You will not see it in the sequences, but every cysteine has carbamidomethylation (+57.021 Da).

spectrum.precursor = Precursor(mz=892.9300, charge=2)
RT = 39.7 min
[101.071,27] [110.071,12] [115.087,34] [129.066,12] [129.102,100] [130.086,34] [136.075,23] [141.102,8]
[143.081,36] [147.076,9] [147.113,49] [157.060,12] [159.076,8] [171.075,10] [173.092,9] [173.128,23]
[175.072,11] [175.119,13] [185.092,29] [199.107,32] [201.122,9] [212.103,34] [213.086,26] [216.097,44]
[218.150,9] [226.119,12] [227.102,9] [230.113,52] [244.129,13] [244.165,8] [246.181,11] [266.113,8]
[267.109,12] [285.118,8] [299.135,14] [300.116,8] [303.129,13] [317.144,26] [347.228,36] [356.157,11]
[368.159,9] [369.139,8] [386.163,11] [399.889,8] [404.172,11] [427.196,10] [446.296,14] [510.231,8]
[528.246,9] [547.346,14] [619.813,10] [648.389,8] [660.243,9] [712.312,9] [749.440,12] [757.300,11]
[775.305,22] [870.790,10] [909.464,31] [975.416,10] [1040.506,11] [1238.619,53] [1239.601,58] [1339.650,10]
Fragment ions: 101.07 (imm Q), 115.09 (a2), 129.10 (y1-H2O), 130.09 (y1-NH3), 143.08 (b2), 147.08 (int. SS-CO), 147.11 (y1), 157.06 (int. SS-H2O), 159.08 (int. AS), 173.13 (int. TV-CO), 175.07 (int. SS), 199.11 (int. TP), 201.12 (int. TV), 212.10 (b3-H2O), 216.10 (int. SQ), 230.11 (b3), 246.18 (y2), 285.12 (int. SSQ-H2O), 299.14 (b4-H2O), 303.13 (int. SSQ), 317.14 (b4), 347.23 (y3), 427.20 (b5-H2O), 446.30 (y4), 528.25 (b6-H2O), 547.35 (y5), 619.81 (y11(2+)), 648.39 (y6), 749.44 (y7), 909.46 (y8), 1040.51 (y9), 1238.62 (y11), 1339.65 (y12)
Peptide: AASSQTPTMCTTTVTVK as its M+1 isotope
Estimated confidence: 0.90
Mods: only the fixed ones | Monoisotopic mass: 1782.8492 Da | Matched intensity: 66% | Bond coverage: 14 of 16 | Protein: Desmocollin-1 (DSC1, Q08554) | Species: Homo sapiens | Measured neutral mass: 1783.845 Da (M+1 peak)

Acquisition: Origin (species): Homo sapiens. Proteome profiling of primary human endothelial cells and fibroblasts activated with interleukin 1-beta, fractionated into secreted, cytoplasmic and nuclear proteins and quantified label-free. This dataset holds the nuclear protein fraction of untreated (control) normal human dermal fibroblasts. Recorded for this sample: material: primary fibroblasts; treatment: untreated control; extract: nuclear protein fraction; method: LC-MS/MS Q Exactive, data-dependent, label-free. For digestion, trypsin was used. Fragmentation method: HCD.